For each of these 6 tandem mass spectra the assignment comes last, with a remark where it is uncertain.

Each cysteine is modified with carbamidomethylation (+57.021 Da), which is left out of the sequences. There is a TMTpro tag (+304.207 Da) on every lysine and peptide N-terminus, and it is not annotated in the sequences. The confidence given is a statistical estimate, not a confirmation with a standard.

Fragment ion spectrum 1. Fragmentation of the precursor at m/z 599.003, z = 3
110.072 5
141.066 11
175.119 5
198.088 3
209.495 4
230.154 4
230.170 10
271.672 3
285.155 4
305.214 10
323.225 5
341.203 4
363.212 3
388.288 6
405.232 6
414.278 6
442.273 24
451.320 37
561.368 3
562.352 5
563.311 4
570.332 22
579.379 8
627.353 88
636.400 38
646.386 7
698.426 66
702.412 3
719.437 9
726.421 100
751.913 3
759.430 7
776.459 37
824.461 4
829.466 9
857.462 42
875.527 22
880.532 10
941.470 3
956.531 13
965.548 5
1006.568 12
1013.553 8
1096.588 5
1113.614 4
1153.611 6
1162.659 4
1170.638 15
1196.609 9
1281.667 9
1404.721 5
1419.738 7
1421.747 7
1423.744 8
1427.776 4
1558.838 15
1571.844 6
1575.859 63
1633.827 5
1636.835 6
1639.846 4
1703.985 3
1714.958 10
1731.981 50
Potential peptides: unassigned
Precursor neutral mass: 1793.987 Da

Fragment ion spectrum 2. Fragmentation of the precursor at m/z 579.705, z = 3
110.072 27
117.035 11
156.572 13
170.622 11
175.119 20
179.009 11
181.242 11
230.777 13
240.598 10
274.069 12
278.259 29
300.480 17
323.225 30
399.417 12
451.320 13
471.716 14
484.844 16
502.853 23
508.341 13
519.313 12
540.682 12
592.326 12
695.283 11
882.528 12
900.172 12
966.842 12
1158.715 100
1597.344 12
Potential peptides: no peptide assigned
Precursor neutral mass: 1736.093 Da

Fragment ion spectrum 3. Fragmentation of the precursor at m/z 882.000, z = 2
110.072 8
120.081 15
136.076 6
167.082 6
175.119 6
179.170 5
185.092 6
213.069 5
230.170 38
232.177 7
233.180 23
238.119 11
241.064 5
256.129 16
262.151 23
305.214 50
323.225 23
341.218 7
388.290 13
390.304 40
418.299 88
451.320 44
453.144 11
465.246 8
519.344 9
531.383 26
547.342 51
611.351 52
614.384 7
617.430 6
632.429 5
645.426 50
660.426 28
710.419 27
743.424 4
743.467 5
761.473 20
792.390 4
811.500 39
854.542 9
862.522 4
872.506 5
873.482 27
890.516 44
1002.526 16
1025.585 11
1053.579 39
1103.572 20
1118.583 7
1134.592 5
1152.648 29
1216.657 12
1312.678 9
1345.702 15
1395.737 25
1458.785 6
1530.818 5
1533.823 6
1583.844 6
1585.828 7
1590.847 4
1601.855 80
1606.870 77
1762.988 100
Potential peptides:
  LELTEYVCK [99%]
Elemental formula: C67[13C]14H133N13[15N]4O23S | Calculated monoisotopic mass: 1761.9832 Da | Protein match: Serum albumin-like (LOC103061417, A0A9F2RDU7) | Precursor neutral mass: 1761.985 Da
Peak labels: Imm-Y (136.076), tag ion (305.214), a1 (390.304), b1 (418.299), y1 (451.320), a2 (519.344), b2 (547.342), y2 (611.351), a3 (632.429), b3 (660.426), y3 (710.419), b4-18 (743.467), b4 (761.473), a5 (862.522), b5-18 (872.506), y4 (873.482), b5 (890.516), y5 (1002.526), a6 (1025.585), b6 (1053.579), y6 (1103.572), b7 (1152.648), y7 (1216.657), b8 (1312.678), y8 (1345.702), precursor (1762.988)

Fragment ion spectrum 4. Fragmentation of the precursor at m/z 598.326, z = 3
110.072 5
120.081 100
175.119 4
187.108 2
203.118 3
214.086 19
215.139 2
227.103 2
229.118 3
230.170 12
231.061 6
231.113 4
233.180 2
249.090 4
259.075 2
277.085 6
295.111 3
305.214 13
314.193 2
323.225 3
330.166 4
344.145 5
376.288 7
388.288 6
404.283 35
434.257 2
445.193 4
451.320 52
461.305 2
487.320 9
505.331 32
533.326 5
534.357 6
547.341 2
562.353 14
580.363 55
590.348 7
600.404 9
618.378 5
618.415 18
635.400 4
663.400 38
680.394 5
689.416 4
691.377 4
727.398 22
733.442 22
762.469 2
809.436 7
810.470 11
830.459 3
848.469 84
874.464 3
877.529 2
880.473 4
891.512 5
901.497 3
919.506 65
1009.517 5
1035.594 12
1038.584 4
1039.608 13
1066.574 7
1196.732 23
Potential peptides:
  VTLDDAFM[+15.9949]EK [99%]
Elemental formula: C67[13C]14H131N13[15N]4O25S | Calculated monoisotopic mass: 1791.9574 Da | Protein match: Pyruvate kinase (PKM, A0A9F2Q4F9) | Precursor neutral mass: 1791.956 Da
Peak labels: Imm-F (120.081), internal TL (215.139), internal LD (229.118), internal DD (231.061), internal M[+15.9949]E-28 (249.090), internal M[+15.9949]E-18 (259.075), internal M[+15.9949]E (277.085), internal FM[+15.9949] (295.111), tag ion (305.214), internal TLD (330.166), internal LDD (344.145), a1 (376.288), b1 (404.283), internal TLDD (445.193), y1 (451.320), b2-18 (487.320), b2 (505.331), y2-18 (562.353), y2 (580.363), b3-18 (600.404), b3 (618.415), y3-64 (663.400), y3 (727.398), b4 (733.442), y4-64 (810.470), b5-18 (830.459), b5 (848.469), y4 (874.464), a6 (891.512), b6-18 (901.497), b6 (919.506), a7 (1038.584), b7 (1066.574)

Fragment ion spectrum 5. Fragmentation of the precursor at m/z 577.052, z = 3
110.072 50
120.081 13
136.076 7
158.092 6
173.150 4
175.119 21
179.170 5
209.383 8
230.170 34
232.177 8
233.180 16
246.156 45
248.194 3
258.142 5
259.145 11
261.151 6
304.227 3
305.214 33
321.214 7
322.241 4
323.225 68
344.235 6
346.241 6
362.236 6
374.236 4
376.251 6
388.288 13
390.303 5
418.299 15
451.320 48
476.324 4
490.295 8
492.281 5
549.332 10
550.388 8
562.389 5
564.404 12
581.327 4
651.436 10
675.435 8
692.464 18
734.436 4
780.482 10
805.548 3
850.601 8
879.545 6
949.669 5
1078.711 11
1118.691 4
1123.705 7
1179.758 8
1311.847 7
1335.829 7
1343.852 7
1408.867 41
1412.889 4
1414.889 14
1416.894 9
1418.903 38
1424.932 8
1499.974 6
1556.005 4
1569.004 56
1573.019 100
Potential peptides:
  LKVETVK [99%]
Elemental formula: C61[13C]21H144N12[15N]6O20 | Calculated monoisotopic mass: 1728.1331 Da | Protein match: Titin (TTN, A0A9F5I8Y1) | Precursor neutral mass: 1728.134 Da
Peak labels: tag ion (305.214), a1 (390.303), b1 (418.299), y1 (451.320), y2 (550.388), y3 (651.436), y4 (780.482), b2 (850.601), y5 (879.545), b3 (949.669), b4 (1078.711), b5 (1179.758), y6 (1311.847)

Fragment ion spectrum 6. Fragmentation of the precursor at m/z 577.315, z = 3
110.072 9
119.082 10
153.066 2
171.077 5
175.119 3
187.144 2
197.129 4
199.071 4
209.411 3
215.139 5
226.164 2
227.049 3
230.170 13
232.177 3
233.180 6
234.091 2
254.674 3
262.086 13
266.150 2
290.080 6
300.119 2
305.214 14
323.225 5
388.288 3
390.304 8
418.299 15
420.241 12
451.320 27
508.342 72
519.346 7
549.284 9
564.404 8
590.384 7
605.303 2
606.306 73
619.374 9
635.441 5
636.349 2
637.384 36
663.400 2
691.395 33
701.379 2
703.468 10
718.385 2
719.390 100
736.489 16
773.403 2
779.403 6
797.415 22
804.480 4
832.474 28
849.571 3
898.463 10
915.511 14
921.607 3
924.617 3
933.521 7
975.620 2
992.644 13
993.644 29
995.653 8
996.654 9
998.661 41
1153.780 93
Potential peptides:
  DEGILTCEGK [99%]
Elemental formula: C61[13C]14H126N14[15N]4O25S | Calculated monoisotopic mass: 1728.9213 Da | Protein match: Titin (TTN, A0A9F5I8Y1) | Precursor neutral mass: 1728.923 Da
Peak labels: internal LT-28 (187.144), internal LT-18 (197.129), internal LT (215.139), y1^2+ (226.164), internal TC-28 (234.091), y2^2+ (254.674), internal TC (262.086), internal CE (290.080), tag ion (305.214), b1 (420.241), y1 (451.320), y2 (508.342), b2 (549.284), b3 (606.306), y3-18 (619.374), y3 (637.384), a4 (691.395), b4-18 (701.379), b4 (719.390), y4-18 (779.403), y4 (797.415), a5 (804.480), b5 (832.474), y5 (898.463), b6-18 (915.511), b6 (933.521)

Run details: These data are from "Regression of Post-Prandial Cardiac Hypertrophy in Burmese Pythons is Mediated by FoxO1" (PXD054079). This one is from Python bivittatus. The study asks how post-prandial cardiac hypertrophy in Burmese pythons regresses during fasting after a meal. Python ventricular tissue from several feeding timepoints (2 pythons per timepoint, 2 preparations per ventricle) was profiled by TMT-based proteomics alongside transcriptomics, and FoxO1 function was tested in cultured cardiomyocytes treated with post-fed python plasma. The proteins had been digested by trypsin. Measured on Q Exactive HF-X. The peak lists were processed by MaxQuant, which moves fragments of known charge to their 1+ m/z.